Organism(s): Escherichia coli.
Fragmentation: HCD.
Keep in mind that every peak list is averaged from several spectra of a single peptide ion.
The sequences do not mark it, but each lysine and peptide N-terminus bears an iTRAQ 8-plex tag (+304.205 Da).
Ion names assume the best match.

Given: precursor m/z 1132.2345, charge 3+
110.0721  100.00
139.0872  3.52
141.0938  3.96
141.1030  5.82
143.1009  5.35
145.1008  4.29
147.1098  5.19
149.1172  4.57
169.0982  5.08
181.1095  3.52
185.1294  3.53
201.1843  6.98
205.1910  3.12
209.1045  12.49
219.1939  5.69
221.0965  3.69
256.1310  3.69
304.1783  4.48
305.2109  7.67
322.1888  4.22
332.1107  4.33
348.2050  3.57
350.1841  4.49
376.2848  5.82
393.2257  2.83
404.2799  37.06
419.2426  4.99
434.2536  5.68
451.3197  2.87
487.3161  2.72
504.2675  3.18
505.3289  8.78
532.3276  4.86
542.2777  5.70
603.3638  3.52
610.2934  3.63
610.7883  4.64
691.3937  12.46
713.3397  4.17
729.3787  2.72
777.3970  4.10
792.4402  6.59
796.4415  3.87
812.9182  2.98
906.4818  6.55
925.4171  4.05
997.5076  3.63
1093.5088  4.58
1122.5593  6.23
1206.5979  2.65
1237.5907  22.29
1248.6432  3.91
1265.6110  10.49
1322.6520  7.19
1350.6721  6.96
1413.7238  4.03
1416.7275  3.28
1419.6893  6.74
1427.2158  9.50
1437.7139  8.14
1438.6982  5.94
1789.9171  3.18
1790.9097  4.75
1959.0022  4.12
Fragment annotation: 221.0965 [y2]; 542.2777 [y5]; 1789.9171 [y16]; 404.2799 [b1]; 505.3289 [b2]; 691.3937 [b4]; 792.4402 [b5]; 906.4818 [b6]; 1122.5593 [b8]; 1237.5907 [b9]; 1350.6721 [b10]; 1437.7139 [b11]; 1265.6110 [b21++]; 1427.2158 [b24++]; 487.3161 [b2-H2O]; 1419.6893 [b11-H2O]; 376.2848 [a1]; 141.1030 [int(PA-CO)]; 169.0982 [int(PA)]; 181.1095 [int(HA-CO)]; 185.1294 [int(AL)]; 209.1045 [int(HA)]; 256.1310 [int(SPA)]; 322.1888 [int(LHA)]; 332.1107 [int(TDD)]; 348.2050 [int(PLH)]; 393.2257 [int(HALA)]; 419.2426 [int(PLHA)]; 532.3276 [int(PLHAL)]; 603.3638 [int(PLHALA)]; 713.3397 [int(PDAWSR)]; 110.0721 [imm. H]; 305.2109 [intact tag]; 1438.6982 [b11 13C]; 1790.9097 [y16 13C]
Likeliest peptide: VTGETNTDDLSPAPDAWSRPDIPLHALAM, probability 0.90
Modified residues: only the fixed ones | Molecular formula: C141[13C]7H232N39[15N]O49S | Matched intensity: 74% | Taxon: Escherichia coli | Stretches of unproven order: G3-E4, T7-D8, P12-A13, P14-D21, I22-L24, H25-L27, A28-M29